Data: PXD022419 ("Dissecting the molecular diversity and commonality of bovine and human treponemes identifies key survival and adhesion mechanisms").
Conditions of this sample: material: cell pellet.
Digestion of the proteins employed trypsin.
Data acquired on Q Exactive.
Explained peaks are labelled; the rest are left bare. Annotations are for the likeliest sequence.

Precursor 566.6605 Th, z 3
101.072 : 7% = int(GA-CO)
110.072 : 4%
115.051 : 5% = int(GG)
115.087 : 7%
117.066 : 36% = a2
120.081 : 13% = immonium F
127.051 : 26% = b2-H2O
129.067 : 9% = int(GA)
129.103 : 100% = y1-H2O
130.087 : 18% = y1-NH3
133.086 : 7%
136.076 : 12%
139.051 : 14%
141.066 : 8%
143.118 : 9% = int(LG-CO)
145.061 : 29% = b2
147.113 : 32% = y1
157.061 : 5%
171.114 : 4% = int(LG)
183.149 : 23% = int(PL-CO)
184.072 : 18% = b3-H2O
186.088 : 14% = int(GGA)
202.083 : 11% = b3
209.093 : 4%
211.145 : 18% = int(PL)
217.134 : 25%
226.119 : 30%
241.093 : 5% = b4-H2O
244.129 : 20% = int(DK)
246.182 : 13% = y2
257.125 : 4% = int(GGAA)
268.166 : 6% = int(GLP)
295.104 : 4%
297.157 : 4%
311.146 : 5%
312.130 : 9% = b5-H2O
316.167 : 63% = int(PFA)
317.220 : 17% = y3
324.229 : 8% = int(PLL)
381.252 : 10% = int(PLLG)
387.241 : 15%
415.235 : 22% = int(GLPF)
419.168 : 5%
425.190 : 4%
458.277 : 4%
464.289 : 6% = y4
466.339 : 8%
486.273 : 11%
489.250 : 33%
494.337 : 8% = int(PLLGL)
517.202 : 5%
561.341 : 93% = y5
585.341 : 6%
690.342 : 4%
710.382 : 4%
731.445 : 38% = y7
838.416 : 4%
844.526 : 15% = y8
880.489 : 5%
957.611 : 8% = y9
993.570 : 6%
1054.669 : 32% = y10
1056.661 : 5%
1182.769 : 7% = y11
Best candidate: GSGGAADKPLLGLPFAVK, high, 99%
PTMs: none | Formula: C78H128N20O22 | Monoisotopic mass: 1696.9512 Da | Share of listed intensity explained: 75% | Bonds covered: 12 of 17 | Precursor neutral mass: 1696.960 Da | Order not fixed by the main ion series: G1-S2, G4-D7, G12-L13